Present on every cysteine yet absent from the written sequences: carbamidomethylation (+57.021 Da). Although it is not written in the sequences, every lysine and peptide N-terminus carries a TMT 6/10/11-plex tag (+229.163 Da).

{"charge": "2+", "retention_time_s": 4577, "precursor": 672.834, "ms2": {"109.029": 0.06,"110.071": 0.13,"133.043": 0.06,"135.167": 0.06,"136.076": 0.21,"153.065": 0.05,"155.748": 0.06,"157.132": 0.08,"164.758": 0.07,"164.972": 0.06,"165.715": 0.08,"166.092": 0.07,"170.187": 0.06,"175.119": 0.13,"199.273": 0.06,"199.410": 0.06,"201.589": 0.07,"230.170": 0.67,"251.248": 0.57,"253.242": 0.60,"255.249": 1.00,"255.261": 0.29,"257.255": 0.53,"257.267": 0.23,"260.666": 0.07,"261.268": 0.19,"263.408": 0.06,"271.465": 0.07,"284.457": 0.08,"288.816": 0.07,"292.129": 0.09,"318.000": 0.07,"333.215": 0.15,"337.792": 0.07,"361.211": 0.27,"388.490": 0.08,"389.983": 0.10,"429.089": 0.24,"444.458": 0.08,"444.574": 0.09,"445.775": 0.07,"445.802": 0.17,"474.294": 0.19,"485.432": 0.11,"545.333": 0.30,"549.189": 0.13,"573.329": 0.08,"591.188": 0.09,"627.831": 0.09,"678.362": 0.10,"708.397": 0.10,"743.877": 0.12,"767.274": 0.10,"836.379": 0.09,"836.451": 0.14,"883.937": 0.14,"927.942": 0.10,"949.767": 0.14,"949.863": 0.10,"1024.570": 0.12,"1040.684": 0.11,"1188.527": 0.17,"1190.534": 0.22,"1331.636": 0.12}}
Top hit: MLAYQCSSR (probable, 90%)
Molecular formula: C53[13C]4H94N15[15N]O17S2
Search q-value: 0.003
Order taken from the database: C6-S8
Peak assignments: immonium C(cam) (133.04), immonium Y (136.08), y1 (175.12), tag ion (230.17), a1 (333.22), b1 (361.21), b2 (474.29), b3 (545.33), b4 (708.40), b5 (836.45)

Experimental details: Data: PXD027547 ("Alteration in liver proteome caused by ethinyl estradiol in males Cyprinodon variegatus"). The sample was sourced from Cyprinodon variegatus. Experimental condition: run type: fraction series; material: liver; sex: male; TMT mix: 5 ethinyl estradiol 100 ng/L pools and 5 solvent control (DMSO) pools; time: 7 days exposure. Digestion protease: trypsin. Which instrument? LTQ Orbitrap Elite.